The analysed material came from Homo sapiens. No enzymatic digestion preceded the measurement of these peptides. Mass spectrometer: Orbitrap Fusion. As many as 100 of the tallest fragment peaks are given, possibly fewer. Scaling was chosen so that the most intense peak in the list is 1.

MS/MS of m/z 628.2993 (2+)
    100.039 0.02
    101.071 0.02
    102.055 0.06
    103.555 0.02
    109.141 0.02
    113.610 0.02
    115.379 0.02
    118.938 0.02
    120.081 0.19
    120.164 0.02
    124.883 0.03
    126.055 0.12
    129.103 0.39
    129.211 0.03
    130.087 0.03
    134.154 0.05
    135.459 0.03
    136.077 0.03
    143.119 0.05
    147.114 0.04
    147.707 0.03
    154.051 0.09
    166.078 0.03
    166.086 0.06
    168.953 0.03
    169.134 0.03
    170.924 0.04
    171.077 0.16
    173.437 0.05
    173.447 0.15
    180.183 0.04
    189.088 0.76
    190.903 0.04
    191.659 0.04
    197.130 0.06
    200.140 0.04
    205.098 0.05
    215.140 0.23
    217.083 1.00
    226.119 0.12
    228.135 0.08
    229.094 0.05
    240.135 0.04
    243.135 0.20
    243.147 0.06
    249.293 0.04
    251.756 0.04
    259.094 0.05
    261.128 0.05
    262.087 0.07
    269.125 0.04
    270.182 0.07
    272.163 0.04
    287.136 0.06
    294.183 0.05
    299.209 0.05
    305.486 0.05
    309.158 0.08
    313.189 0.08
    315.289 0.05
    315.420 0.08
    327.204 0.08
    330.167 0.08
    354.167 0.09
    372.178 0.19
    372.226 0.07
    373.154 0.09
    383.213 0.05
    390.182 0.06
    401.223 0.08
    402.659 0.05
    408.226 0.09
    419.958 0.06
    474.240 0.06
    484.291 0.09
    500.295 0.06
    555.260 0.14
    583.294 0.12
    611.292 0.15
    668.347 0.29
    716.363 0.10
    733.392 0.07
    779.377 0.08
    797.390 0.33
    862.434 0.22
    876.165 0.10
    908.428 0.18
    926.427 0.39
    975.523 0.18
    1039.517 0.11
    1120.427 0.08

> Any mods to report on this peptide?
Reportable modification: yes; oxidation on M7.

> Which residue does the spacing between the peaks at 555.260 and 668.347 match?
The distance between the peaks is 113.087, which fits the residue mass of leucine or isoleucine (L/I), 113.084.

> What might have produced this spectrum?
SELEELM[Oxidation]NKF - almost certain, 99%

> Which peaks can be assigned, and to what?
217.08 [b2] | 189.09 [a2] | 926.43 [y7] | 797.39 [y6] | 668.35 [y5] | 215.14 [int. EL-CO] | 862.43 [y7-CH4SO] | 243.14 [int. EL] | 120.08 [imm F] | 372.18 [int. ELE] | 908.43 [y7-H2O] | 975.52 [y8-CH4SO] | 555.26 [y4] | 1039.52 [y8] | 408.23 [y3] | 354.17 [int. ELE-H2O] | 330.17 [b3] | 779.38 [y6-H2O] | 262.09 [int. M[Oxidation]N] | 733.39 [y6-CH4SO] | 102.06 [imm E] | 243.15 [int. NK] | 166.09 [y1] | 390.18 [int. M[Oxidation]NK] | 261.13 [int. LM[Oxidation]] | 294.18 [y2] | 259.09 [int. EE]